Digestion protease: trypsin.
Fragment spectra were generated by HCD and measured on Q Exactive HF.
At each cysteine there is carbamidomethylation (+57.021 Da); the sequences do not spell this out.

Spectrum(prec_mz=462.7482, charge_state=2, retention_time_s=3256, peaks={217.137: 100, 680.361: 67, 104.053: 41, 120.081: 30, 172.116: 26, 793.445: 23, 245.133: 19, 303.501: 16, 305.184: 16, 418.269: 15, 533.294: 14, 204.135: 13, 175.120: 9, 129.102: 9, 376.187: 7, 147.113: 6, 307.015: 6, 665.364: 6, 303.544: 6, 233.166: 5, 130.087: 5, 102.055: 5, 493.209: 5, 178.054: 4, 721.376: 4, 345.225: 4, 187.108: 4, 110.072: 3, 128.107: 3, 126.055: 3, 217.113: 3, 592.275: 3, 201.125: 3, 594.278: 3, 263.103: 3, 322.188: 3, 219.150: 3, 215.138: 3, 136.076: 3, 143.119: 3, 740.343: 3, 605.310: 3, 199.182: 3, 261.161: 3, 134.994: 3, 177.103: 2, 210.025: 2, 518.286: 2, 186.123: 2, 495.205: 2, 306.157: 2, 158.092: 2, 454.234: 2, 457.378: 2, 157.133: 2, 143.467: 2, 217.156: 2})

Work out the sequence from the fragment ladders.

For precursor m/z 462.7482 and charge 2+: neutral mass 923.482 Da.

y series, read from the C-terminus, starting from water plus a proton (19.018):
y1 147.113: +128.095 = K
y2 204.135: +57.022 = G
y3 305.184: +101.049 = T
y4 418.269: +113.085 = L/I
y5 533.294: +115.025 = D
y6 680.361: +147.067 = F
y7 793.445: +113.084 = L/I
Step from the final y ion to the whole peptide (MH+): 131.04 = M

This spectrum was matched to MLFDLTGK, which has a computed mass of 923.479 Da. Note that the steps do not separate L from I.

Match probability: 99%
Peak identities:
104.053 Imm-M
120.081 Imm-F
129.102 y1-H2O+
130.087 y1-NH3+
147.113 y1+
186.123 y2-H2O+
187.108 y2-NH3+
201.125 y4-NH3++
204.135 y2+
215.138 int(LT)
217.137 a2+
233.166 int(LF-CO)
245.133 b2+
261.161 int(LF)
263.103 int(FD)
305.184 y3+
376.187 int(LFD)
418.269 y4+
454.234 prec-NH3++
533.294 y5+
680.361 y6+
793.445 y7+